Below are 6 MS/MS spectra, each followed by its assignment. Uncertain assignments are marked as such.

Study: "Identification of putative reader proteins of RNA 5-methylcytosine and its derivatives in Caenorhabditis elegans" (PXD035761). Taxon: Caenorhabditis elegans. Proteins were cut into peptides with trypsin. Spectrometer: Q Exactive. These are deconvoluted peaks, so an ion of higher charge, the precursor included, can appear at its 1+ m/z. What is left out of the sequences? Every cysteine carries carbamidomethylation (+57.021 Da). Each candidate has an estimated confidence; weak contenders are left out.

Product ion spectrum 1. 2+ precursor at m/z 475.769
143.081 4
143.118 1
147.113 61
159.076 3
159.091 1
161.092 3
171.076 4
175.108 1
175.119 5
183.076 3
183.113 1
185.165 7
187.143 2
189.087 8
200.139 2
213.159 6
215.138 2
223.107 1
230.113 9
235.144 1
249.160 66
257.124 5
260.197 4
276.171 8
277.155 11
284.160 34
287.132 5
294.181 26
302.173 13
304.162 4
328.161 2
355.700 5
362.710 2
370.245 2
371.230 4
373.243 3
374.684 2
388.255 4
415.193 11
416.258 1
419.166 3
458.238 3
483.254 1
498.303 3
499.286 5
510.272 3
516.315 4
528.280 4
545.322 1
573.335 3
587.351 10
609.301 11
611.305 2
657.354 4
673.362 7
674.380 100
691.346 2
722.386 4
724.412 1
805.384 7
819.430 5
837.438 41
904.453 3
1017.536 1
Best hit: LYSAQQLK 0.99
Protein's organism: Caenorhabditis elegans; Measured neutral mass: 949.523 Da
Peak annotations: 147.113 (y1) | 159.076 (int(SA)) | 249.160 (a2) | 257.124 (int(QQ)) | 260.197 (y2) | 277.155 (b2) | 294.181 (y5^2+) | 328.161 (int(AQQ)) | 370.245 (y3-18) | 371.230 (y3-17) | 388.255 (y3) | 415.193 (int(SAQQ)) | 498.303 (y4-18) | 499.286 (y4-17) | 516.315 (y4) | 587.351 (y5) | 657.354 (y6-17) | 674.380 (y6) | 691.346 (b6) | 819.430 (y7-18) | 837.438 (y7)

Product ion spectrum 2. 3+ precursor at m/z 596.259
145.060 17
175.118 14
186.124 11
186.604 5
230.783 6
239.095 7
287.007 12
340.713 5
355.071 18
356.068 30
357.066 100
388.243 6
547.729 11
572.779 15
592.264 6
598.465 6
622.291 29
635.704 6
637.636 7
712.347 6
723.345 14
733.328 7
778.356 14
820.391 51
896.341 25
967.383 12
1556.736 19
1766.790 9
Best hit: HGLDQDDDAPTGAFGDR 0.90
Protein's organism: Caenorhabditis elegans; Measured neutral mass: 1785.755 Da
Peak annotations: 175.118 (y1) | 622.291 (y6) | 723.345 (y7) | 820.391 (y8) | 896.341 (b8) | 967.383 (b9)

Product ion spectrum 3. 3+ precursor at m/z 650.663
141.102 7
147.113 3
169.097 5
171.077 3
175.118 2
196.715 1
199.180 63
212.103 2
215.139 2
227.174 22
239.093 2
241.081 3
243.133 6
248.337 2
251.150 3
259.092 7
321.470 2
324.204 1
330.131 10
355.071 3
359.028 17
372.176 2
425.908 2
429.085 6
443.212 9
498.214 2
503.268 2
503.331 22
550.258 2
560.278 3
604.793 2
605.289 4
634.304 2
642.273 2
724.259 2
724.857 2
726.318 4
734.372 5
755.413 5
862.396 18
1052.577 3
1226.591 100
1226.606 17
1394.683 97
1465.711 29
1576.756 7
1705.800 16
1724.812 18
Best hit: IIEEAPAPNMEHDTRVK 0.90
Protein's organism: Caenorhabditis elegans; Measured neutral mass: 1948.967 Da
Peak annotations: 141.102 (int(AP-28)) | 147.113 (y1) | 169.097 (int(AP)) | 199.180 (a2) | 212.103 (int(PN)) | 215.139 (int(IE-28)) | 227.174 (b2) | 241.081 (int(EE-18)) | 243.133 (int(IE)) | 259.092 (int(EE)) | 330.131 (int(EEA)) | 372.176 (int(IEE)) | 443.212 (int(IEEA)) | 503.331 (y4) | 604.793 (y10-18^2+) | 605.289 (y10-17^2+) | 724.857 (y13-17^2+) | 755.413 (y6) | 862.396 (y15^2+) | 1226.591 (y10) | 1394.683 (y12) | 1465.711 (y13) | 1576.756 (y14-18) | 1705.800 (y15-18)

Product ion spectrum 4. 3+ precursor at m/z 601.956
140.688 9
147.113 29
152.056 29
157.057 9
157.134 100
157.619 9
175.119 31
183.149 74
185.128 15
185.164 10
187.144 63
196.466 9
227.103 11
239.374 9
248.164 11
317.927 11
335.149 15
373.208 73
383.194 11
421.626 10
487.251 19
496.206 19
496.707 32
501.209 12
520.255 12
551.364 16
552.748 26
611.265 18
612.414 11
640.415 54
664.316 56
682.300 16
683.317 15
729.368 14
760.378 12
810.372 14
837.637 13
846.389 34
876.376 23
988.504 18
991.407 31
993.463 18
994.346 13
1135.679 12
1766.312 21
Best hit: LAYEHAQDFIENPEK 0.90
Protein's organism: Caenorhabditis elegans; Measured neutral mass: 1802.846 Da
Peak annotations: 147.113 (y1) | 157.134 (a2) | 185.128 (b2) | 373.208 (y3) | 487.251 (y4) | 501.209 (int(AYEH)) | 664.316 (y11^2+) | 810.372 (y13^2+)

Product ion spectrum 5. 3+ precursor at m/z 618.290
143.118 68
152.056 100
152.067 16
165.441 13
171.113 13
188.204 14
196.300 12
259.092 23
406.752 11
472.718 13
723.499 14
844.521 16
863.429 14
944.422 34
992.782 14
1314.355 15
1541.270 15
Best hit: AVEESFVFPDFDHWK 0.60; or none of these 0.40
Measured neutral mass: 1851.848 Da
Peak annotations: 143.118 (a2) | 171.113 (b2) | 472.718 (y7^2+) | 944.422 (y7)

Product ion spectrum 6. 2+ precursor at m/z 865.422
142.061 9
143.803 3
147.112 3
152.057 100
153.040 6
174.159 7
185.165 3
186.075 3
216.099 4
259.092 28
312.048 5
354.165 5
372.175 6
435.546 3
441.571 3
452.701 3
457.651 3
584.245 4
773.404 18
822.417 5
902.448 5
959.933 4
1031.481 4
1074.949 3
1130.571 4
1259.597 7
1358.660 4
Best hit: EEIVEVEEPDTELAK 0.99
Protein's organism: Caenorhabditis elegans; Measured neutral mass: 1728.829 Da
Peak annotations: 147.112 (y1) | 259.092 (b2) | 354.165 (b3-18) | 372.175 (b3) | 773.404 (y7) | 902.448 (y8) | 1031.481 (y9) | 1130.571 (y10) | 1259.597 (y11) | 1358.660 (y12)